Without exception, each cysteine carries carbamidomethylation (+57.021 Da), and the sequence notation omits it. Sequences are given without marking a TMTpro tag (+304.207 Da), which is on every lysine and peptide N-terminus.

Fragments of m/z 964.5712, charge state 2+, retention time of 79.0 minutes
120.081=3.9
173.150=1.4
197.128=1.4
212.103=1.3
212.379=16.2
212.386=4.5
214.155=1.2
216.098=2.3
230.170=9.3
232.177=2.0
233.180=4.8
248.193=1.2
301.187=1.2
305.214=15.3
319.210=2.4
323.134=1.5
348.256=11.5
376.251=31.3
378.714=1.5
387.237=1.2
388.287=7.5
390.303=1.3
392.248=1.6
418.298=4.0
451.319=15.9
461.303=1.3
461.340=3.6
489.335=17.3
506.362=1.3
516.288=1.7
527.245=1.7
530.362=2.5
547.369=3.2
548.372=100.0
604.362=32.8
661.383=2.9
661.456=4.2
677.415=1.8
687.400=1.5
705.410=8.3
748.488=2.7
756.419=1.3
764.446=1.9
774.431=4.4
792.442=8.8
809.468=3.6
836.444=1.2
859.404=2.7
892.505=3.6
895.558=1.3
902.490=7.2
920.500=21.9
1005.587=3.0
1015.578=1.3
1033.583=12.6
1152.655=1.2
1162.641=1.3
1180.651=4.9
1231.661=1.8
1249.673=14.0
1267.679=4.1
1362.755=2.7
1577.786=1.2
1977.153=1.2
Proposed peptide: AIDTSQLFSIPK
How sure: confident
PTMs: only the fixed ones; Mass error: +0.1 ppm; Intensity explained: 79%; Bonds covered: 11 of 11; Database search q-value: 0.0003; Measured neutral mass: 1927.128 Da; Stretches of unproven order: none
Ion assignments:
- y1, 451.319
- y2, 548.372
- y3, 661.456
- y4, 748.488
- y5, 895.558
- b1, 376.251
- b2, 489.335
- b3, 604.362
- b4, 705.410
- b5, 792.442
- b6, 920.500
- b7, 1033.583
- b8, 1180.651
- b9, 1267.679
- y2-H2O, 530.362
- b4-H2O, 687.400
- b5-H2O, 774.431
- b6-H2O, 902.490
- b7-H2O, 1015.578
- b8-H2O, 1162.641
- b9-H2O, 1249.673
- b10-H2O, 1362.755
- a1, 348.256
- a2, 461.340
- a4, 677.415
- a5, 764.446
- a6, 892.505
- a7, 1005.587
- a8, 1152.655
- internal SQ, 216.098
- immonium F, 120.081
- intact tag, 305.214

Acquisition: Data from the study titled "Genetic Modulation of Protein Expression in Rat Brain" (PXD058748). Sample organism: Rattus norvegicus. The sample: material: whole brain. The proteins had been digested by trypsin. Instrument used: Orbitrap Fusion. Fragmentation used: HCD.